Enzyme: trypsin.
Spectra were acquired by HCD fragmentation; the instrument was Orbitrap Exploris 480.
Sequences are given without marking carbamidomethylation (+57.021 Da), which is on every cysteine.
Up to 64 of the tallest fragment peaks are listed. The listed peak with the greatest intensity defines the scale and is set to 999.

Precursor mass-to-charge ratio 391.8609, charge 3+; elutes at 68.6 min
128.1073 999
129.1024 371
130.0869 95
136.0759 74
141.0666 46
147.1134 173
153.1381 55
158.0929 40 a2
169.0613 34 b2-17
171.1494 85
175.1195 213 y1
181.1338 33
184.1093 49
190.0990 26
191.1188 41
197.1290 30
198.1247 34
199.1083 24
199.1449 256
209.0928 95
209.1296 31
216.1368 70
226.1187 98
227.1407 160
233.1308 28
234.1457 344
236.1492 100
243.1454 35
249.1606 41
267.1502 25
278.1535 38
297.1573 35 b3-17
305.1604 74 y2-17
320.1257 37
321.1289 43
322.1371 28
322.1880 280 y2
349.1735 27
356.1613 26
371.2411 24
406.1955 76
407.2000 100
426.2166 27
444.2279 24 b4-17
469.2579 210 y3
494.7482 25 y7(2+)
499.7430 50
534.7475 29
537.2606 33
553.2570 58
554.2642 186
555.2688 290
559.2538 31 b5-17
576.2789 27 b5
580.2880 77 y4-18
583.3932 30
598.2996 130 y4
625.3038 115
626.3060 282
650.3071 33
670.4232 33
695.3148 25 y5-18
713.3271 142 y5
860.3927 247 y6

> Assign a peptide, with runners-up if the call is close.
  ANKFDEFFR [almost certain]